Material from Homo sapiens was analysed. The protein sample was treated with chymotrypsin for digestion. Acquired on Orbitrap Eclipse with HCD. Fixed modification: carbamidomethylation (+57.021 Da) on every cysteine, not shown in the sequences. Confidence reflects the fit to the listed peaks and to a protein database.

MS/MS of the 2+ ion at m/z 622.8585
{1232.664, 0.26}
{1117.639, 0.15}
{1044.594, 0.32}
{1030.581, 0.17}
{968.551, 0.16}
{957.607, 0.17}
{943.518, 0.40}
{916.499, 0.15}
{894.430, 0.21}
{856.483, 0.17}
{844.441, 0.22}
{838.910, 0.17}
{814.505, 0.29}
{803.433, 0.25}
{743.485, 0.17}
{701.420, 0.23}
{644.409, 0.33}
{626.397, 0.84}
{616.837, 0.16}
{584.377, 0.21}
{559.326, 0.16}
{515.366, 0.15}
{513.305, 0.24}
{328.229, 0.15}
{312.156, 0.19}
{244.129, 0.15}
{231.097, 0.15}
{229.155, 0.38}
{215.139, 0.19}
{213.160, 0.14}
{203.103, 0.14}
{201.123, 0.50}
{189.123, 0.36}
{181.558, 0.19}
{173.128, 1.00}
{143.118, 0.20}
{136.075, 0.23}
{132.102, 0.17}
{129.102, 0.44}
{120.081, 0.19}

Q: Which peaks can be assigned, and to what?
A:
132.102  y1
189.123  y2
701.420  y7
814.505  y8
1044.594  y10
201.123  b2
844.441  b8
943.518  b9
173.128  a2
203.103  int. TE-CO
213.160  int. VI
231.097  int. TE
244.129  int. KD

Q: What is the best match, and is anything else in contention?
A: TVTEIGKDVIGL
Est. probability: 0.99

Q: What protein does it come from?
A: Coatomer subunit alpha (COPA, P53621), residues 1205 to 1216.